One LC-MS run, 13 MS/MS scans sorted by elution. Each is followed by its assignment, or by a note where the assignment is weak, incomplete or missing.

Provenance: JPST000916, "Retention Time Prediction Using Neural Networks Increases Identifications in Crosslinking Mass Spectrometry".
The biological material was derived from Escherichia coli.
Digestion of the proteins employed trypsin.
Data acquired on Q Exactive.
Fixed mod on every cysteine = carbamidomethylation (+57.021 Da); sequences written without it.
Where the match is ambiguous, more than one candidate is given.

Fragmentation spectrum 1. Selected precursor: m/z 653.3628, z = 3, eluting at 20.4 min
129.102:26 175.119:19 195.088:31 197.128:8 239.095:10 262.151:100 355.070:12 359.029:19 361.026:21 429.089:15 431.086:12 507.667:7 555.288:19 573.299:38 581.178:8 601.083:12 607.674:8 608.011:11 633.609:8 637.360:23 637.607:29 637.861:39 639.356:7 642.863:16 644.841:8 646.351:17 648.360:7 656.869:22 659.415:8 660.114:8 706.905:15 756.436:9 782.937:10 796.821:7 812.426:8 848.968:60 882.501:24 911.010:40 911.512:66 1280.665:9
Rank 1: HGAKKRPFYQVVVADSR, 0.90
PTMs: none
Molecular formula: C88H140N28O23
Calculated monoisotopic mass: 1957.0646 Da
Protein's organism: Escherichia coli
Observed mass: 1957.067 Da
Peak labels: 175.119 y1; 195.088 b2; 262.151 y2; 607.674 y16+++; 608.011 y16+++ M+1; 646.351 y6; 648.360 b11-NH3++; 656.869 b11++; 782.937 y13++; 848.968 b15++; 882.501 y15++; 911.010 y16++; 911.512 y16++ M+1; 1280.665 y11

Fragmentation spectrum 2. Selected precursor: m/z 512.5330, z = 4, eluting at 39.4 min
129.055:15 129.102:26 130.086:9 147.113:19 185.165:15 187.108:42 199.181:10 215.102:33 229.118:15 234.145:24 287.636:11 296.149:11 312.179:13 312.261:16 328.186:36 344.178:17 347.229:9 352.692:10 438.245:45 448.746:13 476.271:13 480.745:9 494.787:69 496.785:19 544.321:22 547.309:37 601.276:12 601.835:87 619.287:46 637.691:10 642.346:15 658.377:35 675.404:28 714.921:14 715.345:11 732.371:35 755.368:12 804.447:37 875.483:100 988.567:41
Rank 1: M(ox)NKTQLIDVIAEKAELSK, 0.99
PTMs: oxidation on M1
Molecular formula: C88H155N23O30S
Calculated monoisotopic mass: 2046.1031 Da
Protein's organism: Escherichia coli
Observed mass: 2046.103 Da
Peak labels: 129.102 y1-H2O; 130.086 y1-NH3; 147.113 y1; 187.108 int. DV-CO; 215.102 int. DV; 229.118 int. ID; 234.145 y2; 328.186 int. IDV; 347.229 y3; 438.245 y8++; 476.271 y4; 480.745 b8++; 494.787 y9++; 544.321 y10++; 547.309 y5; 601.276 b5-H2O; 601.835 y11++; 619.287 b5; 658.377 y12++; 675.404 y6; 714.921 y13++; 715.345 b6-NH3; 732.371 b6; 804.447 y7; 875.483 y8; 988.567 y9

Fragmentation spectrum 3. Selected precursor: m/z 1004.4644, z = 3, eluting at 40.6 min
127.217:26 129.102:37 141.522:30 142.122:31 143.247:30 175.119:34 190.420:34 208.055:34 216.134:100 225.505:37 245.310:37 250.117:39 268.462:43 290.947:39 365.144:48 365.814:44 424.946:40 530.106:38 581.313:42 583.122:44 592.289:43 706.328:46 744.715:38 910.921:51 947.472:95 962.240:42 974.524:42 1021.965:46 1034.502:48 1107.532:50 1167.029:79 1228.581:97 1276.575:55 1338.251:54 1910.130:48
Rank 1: SKM(ox)VAFSNYFFDTTQGHSQINGCTVR, 0.90
PTMs: oxidation on M3
Molecular formula: C130H195N37O42S2
Calculated monoisotopic mass: 3010.3702 Da
Protein's organism: Escherichia coli
Observed mass: 3010.371 Da
Peak labels: 175.119 y1; 216.134 b2; 365.144 int. SNY; 592.289 y5; 706.328 y6; 910.921 y16++; 947.472 y8; 1034.502 y9; 1228.581 y11

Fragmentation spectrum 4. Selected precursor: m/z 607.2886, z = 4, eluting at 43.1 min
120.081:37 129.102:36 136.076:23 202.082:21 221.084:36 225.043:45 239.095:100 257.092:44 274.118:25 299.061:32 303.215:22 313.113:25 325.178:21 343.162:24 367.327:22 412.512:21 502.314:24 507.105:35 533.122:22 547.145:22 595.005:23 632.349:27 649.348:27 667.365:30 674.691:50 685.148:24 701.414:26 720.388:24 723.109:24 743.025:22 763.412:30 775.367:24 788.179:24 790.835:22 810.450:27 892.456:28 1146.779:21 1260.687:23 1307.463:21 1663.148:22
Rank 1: NSIENHFDTSFELEAM(ox)LEKR, 0.60
Observed mass: 2425.125 Da
Peak labels: 120.081 Imm-F; 202.082 b2; 303.215 y2; 763.412 y6; 892.456 y7

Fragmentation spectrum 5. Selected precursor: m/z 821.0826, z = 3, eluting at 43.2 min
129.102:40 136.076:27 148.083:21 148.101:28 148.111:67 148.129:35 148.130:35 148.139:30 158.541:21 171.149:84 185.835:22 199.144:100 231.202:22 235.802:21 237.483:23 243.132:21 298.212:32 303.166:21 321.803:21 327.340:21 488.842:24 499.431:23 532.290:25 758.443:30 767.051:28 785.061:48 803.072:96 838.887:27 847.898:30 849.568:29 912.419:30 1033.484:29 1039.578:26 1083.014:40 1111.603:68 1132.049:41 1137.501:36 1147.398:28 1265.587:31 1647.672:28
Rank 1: VVVVELEEEGIKGTGECTPYPR, 0.60
Observed mass: 2460.226 Da
Peak labels: 136.076 Imm-Y; 171.149 a2; 199.144 b2; 298.212 b3; 532.290 y4; 838.887 y15-NH3++; 1132.049 y20++; 1137.501 y10; 1265.587 y11

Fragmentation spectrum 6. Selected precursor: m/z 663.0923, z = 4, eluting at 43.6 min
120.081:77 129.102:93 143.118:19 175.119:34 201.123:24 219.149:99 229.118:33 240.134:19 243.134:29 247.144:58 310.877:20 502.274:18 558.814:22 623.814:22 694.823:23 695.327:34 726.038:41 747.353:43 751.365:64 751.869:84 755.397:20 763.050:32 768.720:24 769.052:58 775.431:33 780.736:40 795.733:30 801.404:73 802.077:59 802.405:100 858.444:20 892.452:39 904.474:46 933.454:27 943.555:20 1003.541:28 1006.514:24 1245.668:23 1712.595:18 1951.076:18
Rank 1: FVVECDGEKAGLVELVEINHVHR, 0.90
PTMs: only the fixed ones
Molecular formula: C116H185N33O36S
Calculated monoisotopic mass: 2648.3381 Da
Protein's organism: Escherichia coli
Observed mass: 2648.340 Da
Peak labels: 120.081 Imm-F; 175.119 y1; 219.149 a2; 247.144 b2; 502.274 y8++; 558.814 y9++; 768.720 y20+++; 769.052 y20+++ M+1; 775.431 y6; 904.474 y7; 1003.541 y8; 1245.668 y10

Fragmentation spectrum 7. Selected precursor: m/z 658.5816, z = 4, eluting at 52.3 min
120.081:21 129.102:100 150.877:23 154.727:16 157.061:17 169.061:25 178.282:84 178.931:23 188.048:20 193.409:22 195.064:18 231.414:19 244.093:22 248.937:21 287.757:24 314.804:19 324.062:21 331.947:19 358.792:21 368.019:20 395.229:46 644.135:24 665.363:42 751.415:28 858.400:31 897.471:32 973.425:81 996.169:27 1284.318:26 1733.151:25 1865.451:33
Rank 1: KDTSGKLIQLMNETVDGDYQTFK, 0.60
Observed mass: 2630.297 Da
Peak labels: 120.081 Imm-F; 129.102 y1-H2O; 395.229 y3; 665.363 b12++; 858.400 y7; 973.425 y8

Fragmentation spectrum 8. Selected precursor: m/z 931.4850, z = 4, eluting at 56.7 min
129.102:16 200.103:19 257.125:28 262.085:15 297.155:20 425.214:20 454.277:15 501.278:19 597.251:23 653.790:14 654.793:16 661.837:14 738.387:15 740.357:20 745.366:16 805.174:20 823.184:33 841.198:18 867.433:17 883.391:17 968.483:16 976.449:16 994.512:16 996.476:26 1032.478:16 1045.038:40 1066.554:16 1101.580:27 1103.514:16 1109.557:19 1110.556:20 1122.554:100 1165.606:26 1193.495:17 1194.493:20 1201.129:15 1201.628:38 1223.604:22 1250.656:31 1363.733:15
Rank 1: AGQPAQQSDLINVAQLTAQYYVLKPEAGNAEHAVK, 0.90
PTMs: none
Molecular formula: C164H260N46O53
Calculated monoisotopic mass: 3721.9064 Da
Protein's organism: Escherichia coli
Observed mass: 3721.911 Da
Peak labels: 129.102 y1-H2O; 200.103 int. AQ; 257.125 b3; 297.155 int. QPA; 425.214 b5; 454.277 y4; 883.391 b9; 968.483 a10; 994.512 y18++; 996.476 b10; 1045.038 y19++; 1101.580 y20++; 1109.557 b11; 1110.556 b11 M+1; 1122.554 y11; 1165.606 y21++; 1201.129 y22++; 1201.628 y22++ M+1; 1223.604 b12; 1250.656 y12; 1363.733 y13

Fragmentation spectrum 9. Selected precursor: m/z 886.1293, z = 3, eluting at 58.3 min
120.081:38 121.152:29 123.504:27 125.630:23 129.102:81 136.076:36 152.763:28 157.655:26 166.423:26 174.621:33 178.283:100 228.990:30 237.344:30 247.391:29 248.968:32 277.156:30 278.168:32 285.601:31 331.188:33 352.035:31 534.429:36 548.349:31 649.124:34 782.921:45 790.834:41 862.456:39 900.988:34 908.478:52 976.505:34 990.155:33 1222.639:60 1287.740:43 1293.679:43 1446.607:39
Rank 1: KGNANVVFFDGITAGEKDFSTLVAR, 0.60
Observed mass: 2655.366 Da
Peak labels: 120.081 Imm-F; 782.921 y15++; 908.478 y8; 1222.639 y11; 1293.679 y12

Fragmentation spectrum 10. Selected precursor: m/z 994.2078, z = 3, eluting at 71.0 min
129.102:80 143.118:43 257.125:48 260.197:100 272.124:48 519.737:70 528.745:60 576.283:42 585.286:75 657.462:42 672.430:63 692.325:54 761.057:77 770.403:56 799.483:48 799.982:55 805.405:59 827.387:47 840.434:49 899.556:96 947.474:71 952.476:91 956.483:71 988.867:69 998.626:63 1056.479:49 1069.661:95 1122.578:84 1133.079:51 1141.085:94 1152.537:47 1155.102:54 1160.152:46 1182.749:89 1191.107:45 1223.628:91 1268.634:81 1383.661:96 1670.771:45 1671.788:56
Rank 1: QQSNDRAQQIVDATDKLAVNIGLEILK, 0.90
PTMs: none
Molecular formula: C127H218N38O44
Calculated monoisotopic mass: 2979.5989 Da
Protein's organism: Escherichia coli
Observed mass: 2979.602 Da
Peak labels: 129.102 y1-H2O; 257.125 b2; 260.197 y2; 519.737 b9-H2O++; 528.745 b9++; 576.283 b10-H2O++; 585.286 b10++; 672.430 y6; 799.483 y15++; 799.982 y15++ M+1; 899.556 y8; 947.474 b17-H2O++; 956.483 b17++; 998.626 y9; 1056.479 b9; 1069.661 y10; 1152.537 b10-NH3; 1155.102 b21++; 1182.749 y11; 1268.634 b11; 1383.661 b12; 1670.771 b15; 1671.788 b15 M+1

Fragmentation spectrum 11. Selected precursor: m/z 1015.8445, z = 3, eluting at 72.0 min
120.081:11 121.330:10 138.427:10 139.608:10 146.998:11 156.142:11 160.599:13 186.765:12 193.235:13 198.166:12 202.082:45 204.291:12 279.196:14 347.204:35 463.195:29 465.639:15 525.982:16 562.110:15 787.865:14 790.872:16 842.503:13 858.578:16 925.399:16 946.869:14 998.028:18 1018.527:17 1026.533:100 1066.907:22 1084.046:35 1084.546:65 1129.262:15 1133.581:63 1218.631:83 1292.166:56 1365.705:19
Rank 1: NSNFFGLVDGLNFAVQYLGKNERDTAR, 0.90
PTMs: none
Molecular formula: C135H205N39O42
Calculated monoisotopic mass: 3044.5104 Da
Protein's organism: Escherichia coli
Observed mass: 3044.512 Da
Peak labels: 120.081 Imm-F; 202.082 b2; 347.204 y3; 463.195 b4; 998.028 y17++; 1026.533 y18++; 1084.046 y19++; 1084.546 b20-NH3++; 1133.581 y20++; 1218.631 y22++; 1292.166 y23++; 1365.705 y24++

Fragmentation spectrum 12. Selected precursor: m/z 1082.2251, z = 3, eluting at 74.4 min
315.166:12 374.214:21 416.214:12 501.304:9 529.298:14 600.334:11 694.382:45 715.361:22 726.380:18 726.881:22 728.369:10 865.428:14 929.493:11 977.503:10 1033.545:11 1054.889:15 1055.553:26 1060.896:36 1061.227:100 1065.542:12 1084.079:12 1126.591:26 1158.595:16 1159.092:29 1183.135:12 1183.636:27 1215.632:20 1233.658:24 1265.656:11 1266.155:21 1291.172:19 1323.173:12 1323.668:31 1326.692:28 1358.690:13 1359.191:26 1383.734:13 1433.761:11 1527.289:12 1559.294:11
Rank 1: KGETLADTISVISTYVDAIVM(ox)RHPQEGAAR, 0.90
PTMs: oxidation on M21
Molecular formula: C139H230N40O47S
Calculated monoisotopic mass: 3243.6558 Da
Protein's organism: Escherichia coli
Observed mass: 3243.653 Da
Peak labels: 315.166 b3; 374.214 y4; 416.214 b4; 501.304 a5; 529.298 b5; 600.334 b6; 694.382 y13-CH4SO++; 715.361 b7; 726.380 y13++; 726.881 y13++ M+1; 728.369 y7; 865.428 y8; 929.493 b9; 977.503 y27+++; 1033.545 y19-CH4SO++; 1060.896 precursor-CH4SO+++; 1061.227 precursor-CH4SO+++ M+1; 1065.542 y19++; 1126.591 y21-CH4SO++; 1158.595 y21++; 1159.092 y21++ M+1; 1233.658 y23-CH4SO++; 1265.656 y23++; 1266.155 y23++ M+1; 1291.172 y24-CH4SO++; 1323.173 y24++; 1323.668 y24++ M+1; 1326.692 y25-CH4SO++; 1358.690 y25++; 1359.191 y25++ M+1

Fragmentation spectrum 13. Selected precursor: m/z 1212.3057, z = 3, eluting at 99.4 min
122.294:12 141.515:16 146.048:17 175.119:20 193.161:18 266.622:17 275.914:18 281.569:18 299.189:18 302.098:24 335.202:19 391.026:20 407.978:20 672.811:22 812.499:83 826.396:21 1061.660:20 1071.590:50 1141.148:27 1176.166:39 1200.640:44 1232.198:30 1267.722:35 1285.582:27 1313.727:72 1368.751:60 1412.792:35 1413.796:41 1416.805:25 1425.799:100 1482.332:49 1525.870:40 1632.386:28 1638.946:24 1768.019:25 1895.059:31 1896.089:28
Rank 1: GDEAGDQLLSDALALEAAGAQLLVLECVPVELAKR, 0.90
PTMs: only the fixed ones
Molecular formula: C157H264N42O54S
Calculated monoisotopic mass: 3633.8924 Da
Protein's organism: Escherichia coli
Observed mass: 3633.895 Da
Peak labels: 175.119 y1; 302.098 b3; 812.499 y7; 1071.590 y9; 1200.640 y10; 1232.198 y23++; 1267.722 y24++; 1285.582 b13; 1313.727 y11; 1368.751 y26++; 1412.792 y12; 1413.796 y12 M+1; 1525.870 y13; 1638.946 y14; 1895.059 y17